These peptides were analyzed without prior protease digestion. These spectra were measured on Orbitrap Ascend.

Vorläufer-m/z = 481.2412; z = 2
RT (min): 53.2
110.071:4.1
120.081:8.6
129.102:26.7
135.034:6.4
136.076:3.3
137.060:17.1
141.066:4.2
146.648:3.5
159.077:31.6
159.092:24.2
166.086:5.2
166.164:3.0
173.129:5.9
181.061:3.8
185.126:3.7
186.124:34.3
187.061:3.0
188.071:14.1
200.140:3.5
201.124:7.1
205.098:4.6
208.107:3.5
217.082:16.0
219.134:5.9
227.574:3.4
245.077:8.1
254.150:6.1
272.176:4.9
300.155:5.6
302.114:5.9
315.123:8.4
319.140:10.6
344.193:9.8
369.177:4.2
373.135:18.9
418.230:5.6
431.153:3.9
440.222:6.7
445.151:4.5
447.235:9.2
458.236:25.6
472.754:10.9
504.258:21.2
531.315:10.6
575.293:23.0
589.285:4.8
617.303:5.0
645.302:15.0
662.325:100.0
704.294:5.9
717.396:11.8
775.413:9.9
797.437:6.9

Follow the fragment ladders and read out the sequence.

Precursor: m/z 481.2412; charge: 2+; neutral mass: 960.468 Da.

y ladder as read from the C-terminus, with water plus a proton (19.018) as the base:
y1 205.098: +186.080 = W
y2 319.140: +114.042 = N
y3 447.235: +128.095 = K
y4 504.258: +57.023 = G
y5 575.293: +71.035 = A
y6 662.325: +87.032 = S
y7 775.413: +113.088 = L/I
Subtracting the last y ion from MH+: 186.06 = a gap consistent with W, or A + D, or E + G

From these steps alone: {186.06}LSAGKNW. Any L could be I.

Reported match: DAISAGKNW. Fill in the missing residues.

186.06 = DA (calculated 186.064)
The whole peptide comes to 960.466 Da, against 960.468 measured.

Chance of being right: 99%
Explained peaks: 205.098 is y1; 319.140 is y2; 447.235 is y3; 504.258 is y4; 575.293 is y5; 662.325 is y6; 775.413 is y7; 300.155 is b3; 302.114 is y2-17; 645.302 is y6-17; 369.177 is b4-18; 159.077 is a2; 173.129 is internal-IS-28; 185.126 is internal-AI; 186.124 is internal-GK; 201.124 is internal-IS; 344.193 is internal-SAGK; 159.092 is immonium W